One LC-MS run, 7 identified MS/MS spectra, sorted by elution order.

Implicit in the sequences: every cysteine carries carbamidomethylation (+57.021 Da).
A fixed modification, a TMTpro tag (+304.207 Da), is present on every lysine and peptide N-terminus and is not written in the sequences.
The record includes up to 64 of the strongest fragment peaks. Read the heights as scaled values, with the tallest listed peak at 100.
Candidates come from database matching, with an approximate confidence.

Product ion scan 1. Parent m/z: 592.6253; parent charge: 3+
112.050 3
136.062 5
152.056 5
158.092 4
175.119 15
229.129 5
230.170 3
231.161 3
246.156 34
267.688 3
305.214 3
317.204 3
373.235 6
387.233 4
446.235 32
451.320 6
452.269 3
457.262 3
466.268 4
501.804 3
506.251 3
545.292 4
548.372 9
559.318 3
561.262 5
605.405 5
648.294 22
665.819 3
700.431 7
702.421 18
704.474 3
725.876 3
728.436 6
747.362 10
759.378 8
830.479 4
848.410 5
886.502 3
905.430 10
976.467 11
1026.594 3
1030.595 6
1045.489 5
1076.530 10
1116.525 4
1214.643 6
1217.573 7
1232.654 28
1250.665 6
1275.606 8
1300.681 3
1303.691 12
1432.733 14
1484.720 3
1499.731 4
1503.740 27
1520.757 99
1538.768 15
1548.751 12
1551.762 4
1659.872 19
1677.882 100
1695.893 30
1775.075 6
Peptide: RTAS[+79.9663]AGTVSDAEAR
Confidence: 0.99
Elemental formula: C62[13C]7H120N21[15N]2O29P
From protein: Ras association (RalGDS/AF-6) and pleckstrin homology domains 1 (Raph1, F2Z3U3)
Peak annotations: 246.156 = y2; 446.235 = y4; 1232.654 = b10-H3PO4; 648.294 = y6; 702.421 = b4-H3PO4; 175.119 = y1; 1432.733 = b12-H3PO4; 1303.691 = b11-H3PO4; 976.467 = y10; 905.430 = y9; 747.362 = y7; 1217.573 = y13-H3PO4; 1030.595 = b8-H3PO4; 605.405 = a3; 229.129 = y2-NH3; 561.262 = y5; 1045.489 = y11-H3PO4; 848.410 = y8; 158.092 = y1-NH3; 830.479 = b6-H3PO4; 1116.525 = y12-H3PO4; 387.233 = b5-H3PO4²⁺; 466.268 = b7-H3PO4²⁺; 305.214 = cleaved tag; 231.161 = b1²⁺; 317.204 = b3²⁺; 506.251 = b7-H2O²⁺; 559.318 = b9-H3PO4²⁺; 665.819 = b10²⁺

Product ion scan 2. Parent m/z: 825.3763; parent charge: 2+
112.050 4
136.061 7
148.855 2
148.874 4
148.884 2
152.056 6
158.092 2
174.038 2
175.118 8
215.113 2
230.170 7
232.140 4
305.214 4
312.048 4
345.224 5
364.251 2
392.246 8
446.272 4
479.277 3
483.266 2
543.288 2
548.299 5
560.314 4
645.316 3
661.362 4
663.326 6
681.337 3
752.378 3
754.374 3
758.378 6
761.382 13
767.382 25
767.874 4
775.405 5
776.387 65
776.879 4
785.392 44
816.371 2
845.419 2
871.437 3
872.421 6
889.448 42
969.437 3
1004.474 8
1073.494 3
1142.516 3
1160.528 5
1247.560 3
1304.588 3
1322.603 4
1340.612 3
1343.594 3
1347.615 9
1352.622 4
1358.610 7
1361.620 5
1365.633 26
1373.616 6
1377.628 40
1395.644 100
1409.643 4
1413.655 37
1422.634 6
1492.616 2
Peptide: SSS[+79.9663]DNNTNTLGR
Confidence: 0.98
Elemental formula: C55[13C]7H106N19[15N]2O29P
From protein: E3 ubiquitin-protein ligase HECTD1 (Hectd1, Q69ZR2)
Peak annotations: 776.387 = p-H3PO4²⁺; 889.448 = y8; 392.246 = b1; 175.118 = y1; 1004.474 = y9; 872.421 = y8-NH3; 663.326 = b4-H3PO4; 758.378 = y7-NH3; 548.299 = b3-H3PO4; 1160.528 = y11-H3PO4; 345.224 = y3; 775.405 = y7; 305.214 = cleaved tag; 661.362 = y6; 446.272 = y4; 560.314 = y5; 232.140 = y2; 871.437 = y8-H2O; 1073.494 = y10-H3PO4; 479.277 = b2; 543.288 = y5-NH3; 215.113 = y2-NH3; 816.371 = p-H2O²⁺; 364.251 = a1; 158.092 = y1-NH3

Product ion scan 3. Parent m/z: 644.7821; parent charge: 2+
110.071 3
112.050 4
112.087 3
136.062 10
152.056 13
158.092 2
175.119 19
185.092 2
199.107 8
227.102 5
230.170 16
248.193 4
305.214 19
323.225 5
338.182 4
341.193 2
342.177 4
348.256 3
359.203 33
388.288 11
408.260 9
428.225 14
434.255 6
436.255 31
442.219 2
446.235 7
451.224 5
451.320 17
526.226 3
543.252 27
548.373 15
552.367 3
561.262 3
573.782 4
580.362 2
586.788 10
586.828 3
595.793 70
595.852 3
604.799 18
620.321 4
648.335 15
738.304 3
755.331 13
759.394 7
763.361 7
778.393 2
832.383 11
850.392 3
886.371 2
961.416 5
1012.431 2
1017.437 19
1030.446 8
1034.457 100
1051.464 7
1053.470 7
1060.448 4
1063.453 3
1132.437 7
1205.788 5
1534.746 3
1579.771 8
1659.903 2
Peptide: MPDDS[+79.9663]PSR
Confidence: 0.98
Elemental formula: C43[13C]7H83N12[15N]2O21PS
From protein: DNA topoisomerase 2-binding protein 1 (Topbp1, Q6ZQF0)
Peak annotations: 595.793 = p-H3PO4²⁺; 359.203 = y3; 436.255 = b1; 543.252 = y5-H3PO4; 305.214 = cleaved tag; 175.119 = y1; 648.335 = b3; 428.225 = y4-H3PO4; 755.331 = y7-H3PO4; 832.383 = b5-H3PO4; 408.260 = a1; 763.361 = b4; 342.177 = y3-NH3; 112.087 = imm. R-NH3; 341.193 = y3-H2O; 158.092 = y1-NH3

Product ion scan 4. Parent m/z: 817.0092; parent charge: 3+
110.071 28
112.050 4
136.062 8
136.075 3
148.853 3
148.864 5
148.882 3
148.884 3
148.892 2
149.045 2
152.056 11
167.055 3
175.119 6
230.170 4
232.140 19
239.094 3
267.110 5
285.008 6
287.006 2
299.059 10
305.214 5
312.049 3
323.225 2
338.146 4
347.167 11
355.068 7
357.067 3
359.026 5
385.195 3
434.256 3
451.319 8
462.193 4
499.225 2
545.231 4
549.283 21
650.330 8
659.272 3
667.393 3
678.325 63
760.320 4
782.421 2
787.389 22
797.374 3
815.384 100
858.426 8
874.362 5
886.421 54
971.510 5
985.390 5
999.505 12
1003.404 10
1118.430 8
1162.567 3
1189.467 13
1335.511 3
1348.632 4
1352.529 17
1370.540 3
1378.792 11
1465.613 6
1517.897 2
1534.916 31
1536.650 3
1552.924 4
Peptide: EDEHAIYADENTNT[+79.9663]DDGR
Confidence: 0.90
Other contenders: EDEHAIYADENT[+79.9663]NTDDGR [0.05]
The fragments leave the site open.
Elemental formula: C90[13C]7H147N26[15N]2O44P
From protein: Nuclear pore complex protein Nup153 (Nup153, E9Q3G8)
Peak annotations for the first candidate: 815.384 = b4; 678.325 = b3; 886.421 = b5; 110.071 = imm. H; 787.389 = a4; 549.283 = b2; 232.140 = y2; 1352.529 = y12-H3PO4; 1189.467 = y11-H3PO4; 999.505 = b6; 347.167 = y3; 1003.404 = y9-H3PO4; 1118.430 = y10-H3PO4; 858.426 = a5; 650.330 = a3; 1465.613 = y13-H3PO4; 175.119 = y1; 267.110 = EH internal; 874.362 = y8-H3PO4; 305.214 = cleaved tag; 971.510 = a6; 462.193 = y4; 545.231 = y5-H3PO4; 338.146 = EHA internal; 760.320 = y7-H3PO4; 1348.632 = b9; 1536.650 = y14-H3PO4; 434.256 = b1; 659.272 = y6-H3PO4; 1162.567 = b7; 136.075 = imm. Y; 797.374 = b4-H2O

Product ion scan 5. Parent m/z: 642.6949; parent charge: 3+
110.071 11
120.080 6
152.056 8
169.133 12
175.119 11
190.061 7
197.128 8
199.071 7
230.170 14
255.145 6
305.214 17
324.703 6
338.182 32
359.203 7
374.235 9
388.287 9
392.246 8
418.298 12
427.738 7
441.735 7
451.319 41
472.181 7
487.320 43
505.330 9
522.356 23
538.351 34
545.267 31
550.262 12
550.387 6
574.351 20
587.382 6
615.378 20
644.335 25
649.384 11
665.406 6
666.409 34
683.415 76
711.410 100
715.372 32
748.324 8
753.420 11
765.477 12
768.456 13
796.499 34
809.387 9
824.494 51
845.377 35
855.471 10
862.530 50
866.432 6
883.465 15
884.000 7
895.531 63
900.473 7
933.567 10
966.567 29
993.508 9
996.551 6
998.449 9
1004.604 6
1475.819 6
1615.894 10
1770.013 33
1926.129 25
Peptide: SLS[+79.9663]HLAAPVQSK
Confidence: 0.98
Elemental formula: C70[13C]14H143N18[15N]4O26P
From protein: Golgin subfamily A member 2 (Golga2, Q921M4)
Peak annotations: 711.410 = b4-H3PO4; 895.531 = b6-H3PO4; 824.494 = b5-H3PO4; 862.530 = y5; 487.320 = b2-H2O; 451.319 = y1; 666.409 = y3; 538.351 = y2; 966.567 = b7-H3PO4; 644.335 = a3; 574.351 = b3-H3PO4; 305.214 = cleaved tag; 765.477 = y4; 169.133 = PV-CO internal; 110.071 = imm. H; 649.384 = y3-NH3; 933.567 = y6; 374.235 = y4-H2O²⁺; 809.387 = b4; 505.330 = b2; 993.508 = b6; 392.246 = b1; 197.128 = PV internal; 1004.604 = y7; 324.703 = y3-H2O²⁺

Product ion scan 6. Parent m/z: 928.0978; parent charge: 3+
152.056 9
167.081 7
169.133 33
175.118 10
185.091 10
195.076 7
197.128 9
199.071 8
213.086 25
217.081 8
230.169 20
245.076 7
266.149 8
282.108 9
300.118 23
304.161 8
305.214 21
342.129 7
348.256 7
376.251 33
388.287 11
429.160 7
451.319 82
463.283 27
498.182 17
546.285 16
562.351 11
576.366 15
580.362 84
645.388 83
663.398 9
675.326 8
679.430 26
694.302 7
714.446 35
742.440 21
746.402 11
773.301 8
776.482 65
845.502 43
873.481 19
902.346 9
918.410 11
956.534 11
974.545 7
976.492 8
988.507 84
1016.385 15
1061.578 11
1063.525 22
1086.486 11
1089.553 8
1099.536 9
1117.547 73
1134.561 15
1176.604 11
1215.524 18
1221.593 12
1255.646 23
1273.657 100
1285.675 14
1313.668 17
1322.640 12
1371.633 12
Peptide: ASLS[+79.9663]PMDEPVPDSES[+79.9663]PVEK
Confidence: 0.98
Elemental formula: C101[13C]14H188N22[15N]4O46P2S
From protein: Microtubule-associated protein 1B (Map1b, P14873)
Peak annotations: 1273.657 = y9-H3PO4; 988.507 = b7-H3PO4; 580.362 = y2; 645.388 = b4-H3PO4; 451.319 = y1; 1117.547 = b8-H3PO4; 776.482 = y4; 845.502 = y5-H3PO4; 376.251 = b1; 169.133 = PV-CO internal; 463.283 = b2; 679.430 = y3; 213.086 = PD internal; 300.118 = PDS internal; 742.440 = b5-H3PO4; 305.214 = cleaved tag; 873.481 = b6-H3PO4; 1215.524 = b8; 1313.668 = b10-H3PO4; 576.366 = b3; 1371.633 = y9; 1061.578 = y7-H3PO4; 1086.486 = b7; 1176.604 = y8-H3PO4; 562.351 = y2-H2O; 185.091 = PD-CO internal; 282.108 = PDS-H2O internal; 197.128 = PV internal; 217.081 = SE internal; 199.071 = SE-H2O internal; 342.129 = DEP internal; 974.545 = y6-H3PO4; 245.076 = DE internal; 348.256 = a1; 429.160 = PDSE internal

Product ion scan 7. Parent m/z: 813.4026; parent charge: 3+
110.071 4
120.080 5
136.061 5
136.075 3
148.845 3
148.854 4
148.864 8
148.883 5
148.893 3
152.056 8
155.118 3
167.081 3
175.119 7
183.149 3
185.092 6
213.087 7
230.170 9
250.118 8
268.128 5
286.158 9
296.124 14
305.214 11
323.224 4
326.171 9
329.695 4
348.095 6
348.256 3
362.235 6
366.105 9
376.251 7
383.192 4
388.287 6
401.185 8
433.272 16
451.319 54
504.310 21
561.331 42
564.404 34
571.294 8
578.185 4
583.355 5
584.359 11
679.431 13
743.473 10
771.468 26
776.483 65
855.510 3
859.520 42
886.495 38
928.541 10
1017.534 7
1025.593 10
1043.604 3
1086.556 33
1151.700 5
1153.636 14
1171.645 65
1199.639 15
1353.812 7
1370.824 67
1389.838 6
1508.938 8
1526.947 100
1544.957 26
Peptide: GAAGPLDMS[+79.9663]LPST[+79.9663]PDIK
Confidence: 0.90
Other contenders: GAAGPLDMS[+79.9663]LPS[+79.9663]TPDIK [0.10]
The fragments leave the site open.
Elemental formula: C88[13C]14H172N20[15N]4O37P2S
Peak annotations for the first candidate: 776.483 = y4; 451.319 = y1; 859.520 = y5-H3PO4; 561.331 = b4; 886.495 = b7; 564.404 = y2; 1086.556 = b9-H3PO4; 771.468 = b6; 504.310 = b3; 433.272 = b2; 1199.639 = b10-H3PO4; 679.431 = y3; 305.214 = cleaved tag; 743.473 = a6; 326.171 = PLD internal; 366.105 = PST[+79.9663] internal; 571.294 = y7²⁺; 1017.534 = b8; 213.087 = PD internal; 348.095 = PST[+79.9663]-H2O internal; 362.235 = b1; 185.092 = PS internal; 383.192 = GPLD internal; 578.185 = PST[+79.9663]PD internal; 167.081 = PS-H2O internal; 1043.604 = y7-H3PO4

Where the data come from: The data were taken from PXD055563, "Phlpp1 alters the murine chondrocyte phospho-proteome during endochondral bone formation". Organism(s): Mus musculus. Recorded for this sample: material: chondrocytes; extract: phosphopeptide enriched (Fe-NTA); fraction: 07. The proteins had been digested by trypsin. The mass spectrometer was Orbitrap Fusion Lumos.